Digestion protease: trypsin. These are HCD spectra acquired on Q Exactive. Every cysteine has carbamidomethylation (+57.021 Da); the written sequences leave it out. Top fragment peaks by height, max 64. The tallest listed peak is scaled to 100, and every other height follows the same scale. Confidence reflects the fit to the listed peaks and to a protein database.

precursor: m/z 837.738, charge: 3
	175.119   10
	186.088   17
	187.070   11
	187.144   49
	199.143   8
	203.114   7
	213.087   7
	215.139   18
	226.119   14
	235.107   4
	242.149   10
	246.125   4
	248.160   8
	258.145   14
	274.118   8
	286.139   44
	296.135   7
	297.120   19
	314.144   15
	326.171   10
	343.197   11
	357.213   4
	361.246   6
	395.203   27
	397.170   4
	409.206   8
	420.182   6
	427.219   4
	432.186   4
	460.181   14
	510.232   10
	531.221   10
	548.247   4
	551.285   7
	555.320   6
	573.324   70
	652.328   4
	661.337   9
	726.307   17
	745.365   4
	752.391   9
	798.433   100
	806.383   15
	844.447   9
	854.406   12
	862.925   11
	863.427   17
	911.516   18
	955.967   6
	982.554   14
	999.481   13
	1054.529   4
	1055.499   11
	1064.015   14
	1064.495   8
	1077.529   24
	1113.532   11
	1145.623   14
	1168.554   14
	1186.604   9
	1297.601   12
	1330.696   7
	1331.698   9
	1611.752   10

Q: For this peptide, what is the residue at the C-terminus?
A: Arginine, written R.

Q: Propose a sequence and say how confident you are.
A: ADVVESWIGEKENSLKTDDYGR (confidence 99%)

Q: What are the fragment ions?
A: 175.119 (y1+); 187.070 (b2+); 258.145 (a3+); 286.139 (b3+); 395.203 (y3+); 510.232 (y4+); 726.307 (y6+); 806.383 (y14++); 854.406 (y7+); 862.925 (y15++); 863.427 (y15++ M+1); 955.967 (y16++); 999.481 (y17++); 1054.529 (y9+); 1055.499 (y18-NH3++); 1064.015 (y18++); 1113.532 (y19++); 1168.554 (y10+); 1297.601 (y11+); 1611.752 (y14+)

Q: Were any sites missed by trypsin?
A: No cut occurred after K11 and K16, so the count is 2.